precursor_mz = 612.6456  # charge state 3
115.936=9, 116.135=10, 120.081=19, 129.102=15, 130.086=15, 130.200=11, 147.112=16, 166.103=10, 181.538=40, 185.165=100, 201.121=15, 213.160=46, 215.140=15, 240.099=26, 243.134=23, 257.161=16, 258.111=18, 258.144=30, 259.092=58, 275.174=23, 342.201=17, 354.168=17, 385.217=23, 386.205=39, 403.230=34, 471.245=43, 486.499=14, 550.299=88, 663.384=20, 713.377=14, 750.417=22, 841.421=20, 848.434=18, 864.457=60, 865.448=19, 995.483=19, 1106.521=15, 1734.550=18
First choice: LVEEIEQMNSLFQQK (high, 99%)
Modifications: none
Elemental formula: C80H130N20O27S
Error: +0.8 ppm
Bond coverage: 12 of 14
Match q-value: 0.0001
Measured neutral mass: 1834.915 Da
Peak assignments:
| m/z | ion |
|---|---|
| 147.112 | y1 |
| 275.174 | y2 |
| 403.230 | y3 |
| 550.299 | y4 |
| 663.384 | y5 |
| 750.417 | y6 |
| 864.457 | y7 |
| 995.483 | y8 |
| 213.160 | b2 |
| 342.201 | b3 |
| 471.245 | b4 |
| 713.377 | b6 |
| 841.421 | b7 |
| 129.102 | y1-H2O |
| 130.086 | y1-NH3 |
| 257.161 | y2-H2O |
| 258.144 | y2-NH3 |
| 385.217 | y3-H2O |
| 386.205 | y3-NH3 |
| 1106.521 | y9-NH3 |
| 185.165 | a2 |
| 201.121 | int. SL |
| 215.140 | int. EI-CO |
| 240.099 | int. EQ-H2O |
| 243.134 | int. EI |
| 258.111 | int. EQ |
| 259.092 | int. EE |
| 120.081 | imm(F) |

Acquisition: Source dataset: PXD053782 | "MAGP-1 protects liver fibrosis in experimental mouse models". Organism: Mus musculus. Proteins were subjected to digestion with trypsin. Acquired on LTQ Orbitrap Elite with HCD.